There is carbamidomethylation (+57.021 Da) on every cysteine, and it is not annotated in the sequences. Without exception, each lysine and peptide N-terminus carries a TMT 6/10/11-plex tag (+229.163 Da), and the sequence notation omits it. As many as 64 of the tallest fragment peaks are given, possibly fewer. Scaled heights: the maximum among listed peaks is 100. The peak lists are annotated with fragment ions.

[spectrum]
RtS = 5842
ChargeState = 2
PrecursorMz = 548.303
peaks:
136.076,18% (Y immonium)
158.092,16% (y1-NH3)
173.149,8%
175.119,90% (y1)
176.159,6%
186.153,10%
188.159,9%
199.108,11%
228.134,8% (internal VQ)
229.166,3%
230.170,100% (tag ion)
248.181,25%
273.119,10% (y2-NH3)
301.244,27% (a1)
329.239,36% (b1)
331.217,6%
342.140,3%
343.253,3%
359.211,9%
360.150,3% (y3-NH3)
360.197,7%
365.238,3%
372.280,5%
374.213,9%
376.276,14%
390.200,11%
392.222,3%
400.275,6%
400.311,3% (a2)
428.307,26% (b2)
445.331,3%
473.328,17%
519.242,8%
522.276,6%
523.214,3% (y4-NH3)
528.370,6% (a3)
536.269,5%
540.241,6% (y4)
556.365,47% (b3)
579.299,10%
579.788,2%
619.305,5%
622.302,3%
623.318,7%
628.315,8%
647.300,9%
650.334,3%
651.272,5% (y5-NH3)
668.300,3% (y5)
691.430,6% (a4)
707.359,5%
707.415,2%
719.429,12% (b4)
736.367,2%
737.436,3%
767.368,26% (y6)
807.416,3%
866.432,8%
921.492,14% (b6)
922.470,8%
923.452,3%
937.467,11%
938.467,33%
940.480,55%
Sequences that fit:
- VVQYSDR, 0.98
Formula: C45[13C]4H79N12[15N]O15 | Theoretical neutral mass: 1094.5923 Da | Intensity explained: 56% | Bonds covered: 5 of 6 | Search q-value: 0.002 | Species: Homo sapiens | Specificity: one end was not made by the enzyme | Residues the ladder does not order: S5-D6

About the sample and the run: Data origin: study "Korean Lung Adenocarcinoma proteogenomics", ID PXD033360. Origin (species): Homo sapiens. The sample: material: lung tissue; clinical group: never-smoker lung adenocarcinoma without EGFR or ALK alteration; extract: tryptic peptides, high-pH reversed-phase fraction, global proteome; fraction: 13. Proteins were digested with trypsin. Data were collected with HCD fragmentation on Q Exactive.